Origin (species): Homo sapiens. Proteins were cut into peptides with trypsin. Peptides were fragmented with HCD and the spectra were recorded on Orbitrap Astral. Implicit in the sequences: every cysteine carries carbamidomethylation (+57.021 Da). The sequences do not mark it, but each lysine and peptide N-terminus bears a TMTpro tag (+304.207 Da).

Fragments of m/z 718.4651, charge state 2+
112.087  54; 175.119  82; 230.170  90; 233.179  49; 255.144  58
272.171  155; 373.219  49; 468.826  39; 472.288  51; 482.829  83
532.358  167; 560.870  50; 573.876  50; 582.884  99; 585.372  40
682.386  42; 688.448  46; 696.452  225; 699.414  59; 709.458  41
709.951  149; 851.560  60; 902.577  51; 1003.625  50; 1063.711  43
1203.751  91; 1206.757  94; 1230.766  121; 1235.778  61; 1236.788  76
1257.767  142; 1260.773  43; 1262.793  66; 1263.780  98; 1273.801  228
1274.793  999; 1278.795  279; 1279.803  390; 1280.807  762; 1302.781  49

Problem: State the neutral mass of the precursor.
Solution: The value is 1434.916 Da, the product of (m/z − 1.00728) and 2.

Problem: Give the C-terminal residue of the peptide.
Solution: Arginine, written R.

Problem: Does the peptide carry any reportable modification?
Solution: None.

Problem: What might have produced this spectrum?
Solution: KNIVTPR (0.99)

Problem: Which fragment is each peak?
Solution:
ion	m/z
immonium R-NH3	112.09
y1	175.12
y2-NH3	255.14
y2	272.17
y3	373.22
y4	472.29
b4++	532.36
b5-H2O++	573.88
b5++	582.88
y5	585.37
y6-NH3	682.39
y6	699.41
precursor-H2O++	709.46
precursor-NH3++	709.95
b2	851.56
b4	1063.71

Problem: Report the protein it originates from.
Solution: Myelin basic protein (MBP, P02686), residues 225 to 231.

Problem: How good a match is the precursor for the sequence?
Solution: The error is -0.8 ppm, given a calculated m/z of 718.4657.

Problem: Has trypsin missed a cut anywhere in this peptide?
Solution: The sequence shows 1: after K1.